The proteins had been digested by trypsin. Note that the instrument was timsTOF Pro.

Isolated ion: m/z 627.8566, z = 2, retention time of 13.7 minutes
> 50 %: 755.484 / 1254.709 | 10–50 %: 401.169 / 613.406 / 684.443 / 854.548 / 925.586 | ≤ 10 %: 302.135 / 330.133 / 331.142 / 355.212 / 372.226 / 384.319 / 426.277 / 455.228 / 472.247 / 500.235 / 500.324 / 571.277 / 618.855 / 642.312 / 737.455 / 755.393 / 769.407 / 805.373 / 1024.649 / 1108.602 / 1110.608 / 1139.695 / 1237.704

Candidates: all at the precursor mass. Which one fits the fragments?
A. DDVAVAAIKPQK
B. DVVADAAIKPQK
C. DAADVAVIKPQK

DDVAVAAIKPQK, option A.

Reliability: confident
Fragment ions: 302.135 -> a3, 330.133 -> b3, 372.226 -> y3, 401.169 -> b4, 500.235 -> b5, 500.324 -> y4, 571.277 -> b6, 613.406 -> y5, 618.855 -> prec-18^2+, 642.312 -> b7, 684.443 -> y6, 755.393 -> b8, 755.484 -> y7, 854.548 -> y8, 925.586 -> y9, 1024.649 -> y10, 1108.602 -> b11, 1139.695 -> y11, 1254.709 -> prec